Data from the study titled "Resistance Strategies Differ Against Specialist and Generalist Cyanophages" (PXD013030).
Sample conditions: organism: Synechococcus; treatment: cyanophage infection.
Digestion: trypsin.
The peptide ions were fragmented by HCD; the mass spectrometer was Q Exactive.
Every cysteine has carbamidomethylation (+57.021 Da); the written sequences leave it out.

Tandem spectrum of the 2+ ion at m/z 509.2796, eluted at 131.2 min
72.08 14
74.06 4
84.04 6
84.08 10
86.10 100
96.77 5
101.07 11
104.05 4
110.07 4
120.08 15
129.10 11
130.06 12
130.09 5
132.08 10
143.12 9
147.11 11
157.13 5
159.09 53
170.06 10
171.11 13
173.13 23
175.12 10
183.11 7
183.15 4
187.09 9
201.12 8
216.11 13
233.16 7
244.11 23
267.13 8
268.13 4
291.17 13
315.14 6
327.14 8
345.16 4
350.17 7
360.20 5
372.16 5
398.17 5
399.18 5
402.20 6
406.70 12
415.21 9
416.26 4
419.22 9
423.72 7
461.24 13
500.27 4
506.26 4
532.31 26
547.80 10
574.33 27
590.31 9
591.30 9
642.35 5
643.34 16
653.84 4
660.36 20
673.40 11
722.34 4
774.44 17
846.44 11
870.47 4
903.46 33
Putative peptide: GWTVITANR 90%
Mods: none; Elemental formula: C45H72N14O13; Monoisotopic mass: 1016.5403 Da; Error: +4.2 ppm; Share of listed intensity explained: 40%; Bond coverage: 6 of 8; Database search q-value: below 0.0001; Stretches of unproven order: G1-W2, A7-N8
Fragment annotation: y_1 +R at 175.12 | y_3 +AN at 360.20 | y_4 +T at 461.24 | y_5 +I at 574.33 | y_6 +V at 673.40 | y_7 +T at 774.44 | b_2 +GW at 244.11 | b_3 +T at 345.16 | b_3-H2O at 327.14 | a_2 at 216.11 | p-H2O^2 at 500.27 | immonium V at 72.08 | immonium T at 74.06 | immonium L/I at 86.10 | immonium W at 159.09
Likely interfering peptide: LGWQLQGSK (2+, m/z 508.78): y_1 at 147.11 | b_2 at 171.11 | y_3 at 291.17 | y_4 at 419.22 | y_5 at 532.31 | y_6 at 660.36 | y_7 at 846.44 | y_8 at 903.46